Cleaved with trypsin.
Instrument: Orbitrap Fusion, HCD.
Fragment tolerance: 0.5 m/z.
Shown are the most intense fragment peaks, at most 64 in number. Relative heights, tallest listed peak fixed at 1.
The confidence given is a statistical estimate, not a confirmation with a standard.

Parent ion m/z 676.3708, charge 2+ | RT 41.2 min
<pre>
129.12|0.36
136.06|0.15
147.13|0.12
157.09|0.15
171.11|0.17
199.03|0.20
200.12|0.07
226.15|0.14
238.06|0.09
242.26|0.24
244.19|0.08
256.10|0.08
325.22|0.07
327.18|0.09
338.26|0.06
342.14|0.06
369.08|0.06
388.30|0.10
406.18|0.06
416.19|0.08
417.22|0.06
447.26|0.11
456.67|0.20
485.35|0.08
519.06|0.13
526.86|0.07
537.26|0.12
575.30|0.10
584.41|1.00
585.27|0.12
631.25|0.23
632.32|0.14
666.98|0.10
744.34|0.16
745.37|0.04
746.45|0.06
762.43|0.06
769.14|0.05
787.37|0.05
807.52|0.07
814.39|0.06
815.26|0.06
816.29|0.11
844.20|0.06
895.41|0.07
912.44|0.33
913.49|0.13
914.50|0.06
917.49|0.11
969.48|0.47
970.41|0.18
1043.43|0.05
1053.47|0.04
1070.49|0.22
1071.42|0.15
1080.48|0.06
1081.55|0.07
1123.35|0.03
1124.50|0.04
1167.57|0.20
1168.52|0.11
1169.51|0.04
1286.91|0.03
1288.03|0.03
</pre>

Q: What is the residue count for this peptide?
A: 14 residues long.

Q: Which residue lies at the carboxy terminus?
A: Arginine [R].

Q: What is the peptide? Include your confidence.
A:
1. ALPTGPAINEVGGR: 99%

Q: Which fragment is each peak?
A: 584.41 y12++ | 969.48 y10+ | 912.44 y9+ | 631.25 y6+ | 1070.49 y11+ | 456.67 y9++ | 1167.57 y12+ | 970.41 y10+ iso1 | 744.34 y7+ | 157.09 a2+ or y1-H2O+ | 1071.42 y11+ iso1 | 913.49 y9+ iso1 | 537.26 b6+ | 1168.52 y12+ iso1 | 388.30 y4+ | 575.30 y12-H2O++ | 485.35 y10++ | 807.52 a9+ | 526.86 y11-H2O++ | 895.41 y9-NH3+ | 745.37 y7+ iso1 | 1053.47 y11-NH3+